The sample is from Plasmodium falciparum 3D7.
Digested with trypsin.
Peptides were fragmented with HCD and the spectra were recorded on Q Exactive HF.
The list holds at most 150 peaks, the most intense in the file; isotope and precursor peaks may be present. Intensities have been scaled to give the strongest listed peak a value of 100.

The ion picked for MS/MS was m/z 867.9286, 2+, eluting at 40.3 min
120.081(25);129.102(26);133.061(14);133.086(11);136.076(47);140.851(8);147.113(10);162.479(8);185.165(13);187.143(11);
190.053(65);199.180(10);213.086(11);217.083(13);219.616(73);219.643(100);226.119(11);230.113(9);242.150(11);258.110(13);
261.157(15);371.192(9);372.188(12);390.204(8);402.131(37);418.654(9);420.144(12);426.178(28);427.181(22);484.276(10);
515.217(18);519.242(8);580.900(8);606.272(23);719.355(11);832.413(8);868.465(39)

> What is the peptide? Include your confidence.
(ac)-M(ox)ETIQELILSEENK
Est. probability: 0.99

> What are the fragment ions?
147.113: y1
261.157: y2
390.204: y3
519.242: y4
606.272: y5
719.355: y6
190.053: b1
420.144: b3
129.102: y1-18
372.188: y3-18
402.131: b3-18
515.217: b4-18
371.192: internal IQE
484.276: internal IQEL

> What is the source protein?
Hydroxymethyldihydropterin pyrophosphokinase-dihydropteroate synthase (PF3D7_0810800, Q8IAU3), residues 1 to 14.